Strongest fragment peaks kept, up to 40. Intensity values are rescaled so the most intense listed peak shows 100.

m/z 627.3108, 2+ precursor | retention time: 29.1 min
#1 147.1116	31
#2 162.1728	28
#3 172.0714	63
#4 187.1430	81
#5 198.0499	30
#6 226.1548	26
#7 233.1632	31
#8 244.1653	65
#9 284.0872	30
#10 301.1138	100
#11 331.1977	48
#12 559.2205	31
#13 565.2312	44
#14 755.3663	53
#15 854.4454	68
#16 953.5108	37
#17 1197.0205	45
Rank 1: NGEVVNYFSPK
Posterior probability: 99%
PTMs: none
Molecular formula: C57H84N14O18
Error: -1.4 ppm
Explained intensity: 64%
Order not shown by the fragments: N1-G2, N6-F8
Peak assignments:
- 147.1116: y1 +K
- 244.1653: y2 +P
- 331.1977: y3 +S
- 755.3663: y6 +NYF
- 854.4454: y7 +V
- 953.5108: y8 +V
- 172.0714: b2 +NG
- 301.1138: b3 +E
- 226.1548: y2-H2O
- 284.0872: b3-NH3

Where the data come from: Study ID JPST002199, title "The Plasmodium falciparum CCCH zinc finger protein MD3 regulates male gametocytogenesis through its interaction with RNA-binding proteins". BioID proximity labelling in gametocytes, streptavidin enrichment of biotinylated proteins, then LC-MS/MS proteomics. Experimental condition: organism: Plasmodium falciparum. Proteins were proteolysed with trypsin. Acquired with HCD fragmentation.